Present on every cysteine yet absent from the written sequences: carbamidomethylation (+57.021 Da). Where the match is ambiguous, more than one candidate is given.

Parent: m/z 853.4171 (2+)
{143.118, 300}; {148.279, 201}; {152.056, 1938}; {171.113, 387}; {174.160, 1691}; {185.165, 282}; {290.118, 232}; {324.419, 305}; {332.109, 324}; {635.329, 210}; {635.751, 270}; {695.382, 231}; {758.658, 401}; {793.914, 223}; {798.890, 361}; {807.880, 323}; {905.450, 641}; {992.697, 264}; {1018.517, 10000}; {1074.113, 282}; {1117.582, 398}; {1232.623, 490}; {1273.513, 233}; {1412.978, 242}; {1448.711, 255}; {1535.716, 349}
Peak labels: 1018.517 [y8] | 1117.582 [y9 +V] | 1232.623 [y10 +D] | 1448.711 [y12 +SE] | 1535.716 [y13 +S] | 171.113 [b2 +GI] | 143.118 [a2] | 332.109 [internal SED]
First choice: GISSEDVPFEEDIIR (90%)
PTMs: none
Precursor error: -0.6 ppm
Intensity explained: 60%
Backbone bonds with an ion: 5 of 14
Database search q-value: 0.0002
Protein: Pre-mRNA-splicing factor SYF1 (syf-1, P91175)
Taxon: Caenorhabditis elegans
Precursor neutral mass: 1704.820 Da
Residues whose order the peaks leave open: G1-I2, S4-E5, P8-R15

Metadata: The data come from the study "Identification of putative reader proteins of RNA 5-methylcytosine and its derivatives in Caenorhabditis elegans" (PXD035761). Organism(s): Caenorhabditis elegans. Proteins were subjected to digestion with trypsin. The data come from Q Exactive. Processing: isotope clusters collapsed and converted to charge 1; other peaks left as measured.